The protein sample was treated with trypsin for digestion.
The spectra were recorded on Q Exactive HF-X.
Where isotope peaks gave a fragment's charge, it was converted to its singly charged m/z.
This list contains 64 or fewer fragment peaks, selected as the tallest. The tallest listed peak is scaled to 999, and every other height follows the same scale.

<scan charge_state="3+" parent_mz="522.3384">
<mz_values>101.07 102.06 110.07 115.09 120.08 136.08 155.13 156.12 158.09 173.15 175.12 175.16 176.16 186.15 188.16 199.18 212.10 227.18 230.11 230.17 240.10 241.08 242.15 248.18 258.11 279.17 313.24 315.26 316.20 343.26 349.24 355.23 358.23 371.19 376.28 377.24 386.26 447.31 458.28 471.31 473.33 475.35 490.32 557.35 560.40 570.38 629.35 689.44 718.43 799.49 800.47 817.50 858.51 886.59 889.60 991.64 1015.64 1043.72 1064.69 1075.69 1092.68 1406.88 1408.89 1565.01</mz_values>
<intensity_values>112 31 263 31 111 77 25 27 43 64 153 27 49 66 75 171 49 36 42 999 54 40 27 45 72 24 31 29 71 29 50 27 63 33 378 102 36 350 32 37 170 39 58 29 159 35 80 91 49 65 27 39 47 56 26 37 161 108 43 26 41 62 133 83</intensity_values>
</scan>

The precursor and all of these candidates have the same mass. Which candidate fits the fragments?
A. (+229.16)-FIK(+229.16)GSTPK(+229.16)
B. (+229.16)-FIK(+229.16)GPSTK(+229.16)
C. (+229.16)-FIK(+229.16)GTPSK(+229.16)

Select A ((+229.16)-FIK(+229.16)GSTPK(+229.16)).

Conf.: firm, 99%
Annotated peaks: y1 at 376.28 | y2 at 473.33 | y5 at 718.43 | y6 at 1075.69 | b1 at 377.24 | b2 at 490.32 | b5 at 991.64 | b6 at 1092.68 | y3-NH3 at 557.35 | b4-H2O at 886.59 | a1 at 349.24 | a6 at 1064.69 | precursor at 1565.01 | imm. F at 120.08 | whole tag at 230.17